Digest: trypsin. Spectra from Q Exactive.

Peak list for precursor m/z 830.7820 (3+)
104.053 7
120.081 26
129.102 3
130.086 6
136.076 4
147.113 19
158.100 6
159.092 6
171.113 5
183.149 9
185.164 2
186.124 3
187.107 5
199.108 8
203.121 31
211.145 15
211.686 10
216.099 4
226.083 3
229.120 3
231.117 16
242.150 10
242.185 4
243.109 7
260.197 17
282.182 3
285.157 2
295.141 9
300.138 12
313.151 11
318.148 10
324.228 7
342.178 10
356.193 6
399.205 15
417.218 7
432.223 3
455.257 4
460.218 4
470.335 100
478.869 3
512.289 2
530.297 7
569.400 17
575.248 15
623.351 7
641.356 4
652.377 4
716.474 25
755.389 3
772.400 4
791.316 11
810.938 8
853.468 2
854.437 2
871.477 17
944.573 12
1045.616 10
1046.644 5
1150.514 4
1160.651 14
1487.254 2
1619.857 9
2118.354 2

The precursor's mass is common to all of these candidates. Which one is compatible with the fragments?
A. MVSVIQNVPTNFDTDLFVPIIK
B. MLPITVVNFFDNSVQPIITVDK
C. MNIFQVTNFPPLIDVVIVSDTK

A, i.e. MVSVIQNVPTNFDTDLFVPIIK.

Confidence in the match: 99%
Interpreted peaks:
imm M: 104.053
imm F: 120.081
y1-H2O: 129.102
y1-NH3: 130.086
y1: 147.113
internal PT-CO: 171.113
internal PI-CO: 183.149
internal VS: 187.107
internal PT: 199.108
a2: 203.121
internal PI: 211.145
internal TN: 216.099
internal DL: 229.120
b2: 231.117
internal IQ: 242.150
y2-H2O: 242.185
internal QN: 243.109
y2: 260.197
internal PTN-H2O: 295.141
b3-H2O: 300.138
internal PTN: 313.151
b3: 318.148
internal PII: 324.228
internal QNV: 342.178
internal IQN: 356.193
b4-H2O: 399.205
b4: 417.218
internal VIQN: 455.257
internal PTNF: 460.218
y4: 470.335
b5-H2O: 512.289
b5: 530.297
y5: 569.400
internal PTNFD: 575.248
y6: 716.474
b7-NH3: 755.389
b7: 772.400
b8-H2O: 853.468
b8-NH3: 854.437
b8: 871.477
y8: 944.573
y9: 1045.616
y10: 1160.651
y14: 1619.857